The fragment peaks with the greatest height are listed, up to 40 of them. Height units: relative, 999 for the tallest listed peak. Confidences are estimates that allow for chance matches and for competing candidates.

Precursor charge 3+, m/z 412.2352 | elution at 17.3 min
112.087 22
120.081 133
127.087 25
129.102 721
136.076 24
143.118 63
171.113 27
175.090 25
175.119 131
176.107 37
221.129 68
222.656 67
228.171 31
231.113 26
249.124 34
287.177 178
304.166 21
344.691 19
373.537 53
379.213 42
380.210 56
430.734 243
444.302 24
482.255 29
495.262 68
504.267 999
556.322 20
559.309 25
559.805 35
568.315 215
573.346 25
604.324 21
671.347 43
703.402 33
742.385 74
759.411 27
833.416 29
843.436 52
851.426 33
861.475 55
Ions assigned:
- 112.09: Imm-R-NH3
- 120.08: Imm-F
- 175.12: y1
- 221.13: int(FT-CO)
- 222.66: y3(2+)
- 228.17: b2
- 231.11: int(FT-H2O)
- 249.12: int(FT)
- 287.18: y4(2+)
- 344.69: y5(2+)
- 379.21: y9(3+)
- 380.21: y6(2+)
- 430.73: y7(2+)
- 444.30: y3
- 495.26: y8-H2O(2+)
- 504.27: y8(2+)
- 556.32: y4-NH3
- 559.31: y9-H2O(2+)
- 559.81: y9-NH3(2+)
- 568.32: y9(2+)
- 573.35: y4
- 671.35: y5-NH3
- 742.39: y6-NH3
- 759.41: y6
- 843.44: y7-NH3
Sequences that fit: {"VKFTADELRR": "99%"}
Molecular formula: C54H91N17O16; Theoretical neutral mass: 1233.6830 Da; Precursor error: +0.6 ppm; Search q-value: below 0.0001; Taxon: Arabidopsis thaliana; Observed mass: 1233.684 Da

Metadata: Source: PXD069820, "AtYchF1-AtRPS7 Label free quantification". Species: Arabidopsis thaliana. Enzyme used for proteolysis: trypsin. Fragmentation: HCD; instrument: Orbitrap Fusion Lumos.